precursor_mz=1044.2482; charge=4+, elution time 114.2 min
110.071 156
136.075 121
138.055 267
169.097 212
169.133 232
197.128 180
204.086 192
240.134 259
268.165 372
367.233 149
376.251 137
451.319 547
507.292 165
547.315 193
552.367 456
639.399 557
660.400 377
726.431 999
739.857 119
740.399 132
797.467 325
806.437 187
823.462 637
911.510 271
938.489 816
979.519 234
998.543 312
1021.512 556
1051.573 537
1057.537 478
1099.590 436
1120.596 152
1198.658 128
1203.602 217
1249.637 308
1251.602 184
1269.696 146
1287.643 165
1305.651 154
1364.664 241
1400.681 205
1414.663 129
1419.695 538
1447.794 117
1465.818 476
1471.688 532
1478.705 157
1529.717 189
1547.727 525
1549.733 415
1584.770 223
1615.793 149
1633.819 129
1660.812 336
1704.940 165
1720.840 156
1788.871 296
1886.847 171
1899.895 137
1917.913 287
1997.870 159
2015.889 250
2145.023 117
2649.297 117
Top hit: (tmtpro)-AGNLYDIS(ph)EDNS(ph)LQELDQPAAPVAVTSNASSTK(tmtpro) (99%)
Formula: C159[13C]14H281N41[15N]4O69P2
Matched intensity: 59%
Bonds covered: 19 of 32
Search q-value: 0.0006
Protein match: Glutamate receptor ionotropic, NMDA 2B (Grin2b, Q00960)
Taxon: Rattus norvegicus
Precursor neutral mass: 4172.964 Da
Order not fixed by the main ion series: G2-N3, E9-Q18, P19-A21, P22-V23
Peaks accounted for:
ion	m/z
Y immonium	136.075
internal-PA	169.097
internal-PV-CO	169.133
internal-PV	197.128
internal-PAA	240.134
internal-APV	268.165
internal-PVAV	367.233
b1	376.251
y1	451.319
internal-PAAPVA	507.292
b3	547.315
y2	552.367
y3	639.399
b4	660.400
y4	726.431
y5	797.467
b5-NH3	806.437
b5	823.462
y6	911.510
b6	938.489
y7	998.543
b7	1051.573
y8	1099.590
b8-H3PO4	1120.596
y9	1198.658
b9-H3PO4	1249.637
y10	1269.696
b10-H3PO4	1364.664
y12-H2O	1447.794
y12	1465.818
y25(2+)	1478.705
y15	1704.940
b14-H3PO4	1886.847
b15-H3PO4	2015.889

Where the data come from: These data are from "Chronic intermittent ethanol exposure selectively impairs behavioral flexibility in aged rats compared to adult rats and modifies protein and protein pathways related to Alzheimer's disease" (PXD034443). Source organism: Rattus norvegicus. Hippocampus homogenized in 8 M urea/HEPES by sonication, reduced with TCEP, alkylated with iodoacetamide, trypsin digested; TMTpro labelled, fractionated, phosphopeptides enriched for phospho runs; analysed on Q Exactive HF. Experimental condition: material: hippocampus; time: young adult (8 weeks old at start); extract: phosphopeptide enrichment; tmt mix: ethanol gavage and water gavage rats; fraction: 10. The digest was prepared with trypsin. MS instrument: Q Exactive HF.